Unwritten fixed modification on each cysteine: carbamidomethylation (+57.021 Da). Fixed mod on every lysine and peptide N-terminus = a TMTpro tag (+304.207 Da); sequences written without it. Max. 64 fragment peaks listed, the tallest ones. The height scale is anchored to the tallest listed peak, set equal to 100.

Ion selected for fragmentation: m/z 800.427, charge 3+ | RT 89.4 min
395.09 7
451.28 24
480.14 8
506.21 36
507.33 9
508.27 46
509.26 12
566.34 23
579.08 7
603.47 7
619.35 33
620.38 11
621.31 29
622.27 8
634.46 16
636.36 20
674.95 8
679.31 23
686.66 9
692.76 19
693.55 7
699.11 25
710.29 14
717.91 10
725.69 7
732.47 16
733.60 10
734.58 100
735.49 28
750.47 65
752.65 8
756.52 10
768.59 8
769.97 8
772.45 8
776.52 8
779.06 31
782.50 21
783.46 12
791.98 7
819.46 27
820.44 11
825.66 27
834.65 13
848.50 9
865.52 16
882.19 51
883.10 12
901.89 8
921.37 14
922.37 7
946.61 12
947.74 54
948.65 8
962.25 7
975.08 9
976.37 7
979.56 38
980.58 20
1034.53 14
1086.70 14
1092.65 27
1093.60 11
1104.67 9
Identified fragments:
506.21  y4
619.35  y5 +L
732.47  y6 +L
819.46  y7 +S
776.52  y13^2
848.50  b5
1104.67  b7 +QQ
699.11  b9^2 +YE
734.58  b10^2 +A
834.65  b12^2 +IS
947.74  b14^2 +LL
1086.70  b7-H2O
825.66  b12-H2O^2
882.19  b13-H2O^2
620.38  y5 iso1
733.60  y6 iso1
820.44  y7 iso1
Call: TESLIQQYEAISLLN[Deamidated]SER
Assignment confidence: 0.80
Competing matches: something else 0.20

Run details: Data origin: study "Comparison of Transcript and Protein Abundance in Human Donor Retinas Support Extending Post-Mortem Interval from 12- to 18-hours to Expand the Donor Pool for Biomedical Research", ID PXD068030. The sample was obtained from Homo sapiens. Sample details: material: retina (macular punch inferior to fovea); mixed in multiplex: post-mortem interval 12 h and 18 h, 7 donors; fraction: high pH fraction 23% acetonitrile. For digestion, trypsin was used. The measurements used Orbitrap Eclipse as the mass spectrometer and CID for fragmentation. Fragment m/z values are accurate only to about 0.5.